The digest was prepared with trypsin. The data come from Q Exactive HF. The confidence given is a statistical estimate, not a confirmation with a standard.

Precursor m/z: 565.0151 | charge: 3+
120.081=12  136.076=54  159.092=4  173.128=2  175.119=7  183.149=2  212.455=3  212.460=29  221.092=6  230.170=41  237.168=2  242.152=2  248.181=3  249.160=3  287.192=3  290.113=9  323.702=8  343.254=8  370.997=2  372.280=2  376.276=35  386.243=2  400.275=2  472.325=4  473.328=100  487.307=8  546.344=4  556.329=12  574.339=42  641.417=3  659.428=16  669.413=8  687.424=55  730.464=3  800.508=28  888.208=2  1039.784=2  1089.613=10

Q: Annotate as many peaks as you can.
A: 473.328 [y2]; 687.424 [b5]; 136.076 [Y immonium]; 574.339 [b4]; 230.170 [tag ion]; 376.276 [y1]; 800.508 [b6]; 659.428 [a5]; 556.329 [b4-H2O]; 1089.613 [b9-H2O]; 487.307 [b3]; 669.413 [b5-H2O]; 221.092 [int(YG)]; 546.344 [a4]; 730.464 [y5]; 287.192 [b1]; 372.280 [a2]; 400.275 [b2]; 237.168 [y2++]

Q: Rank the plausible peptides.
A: [TMT6plex]-GLSSLLYGSIPK[TMT6plex]
Est. probability: 0.99
Competing matches: n/a

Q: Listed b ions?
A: b1, b2, b3, b4, b5 and b6.

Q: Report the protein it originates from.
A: Tricarboxylate transport protein, mitochondrial (Slc25a1, Q8JZU2), residues 86 to 97.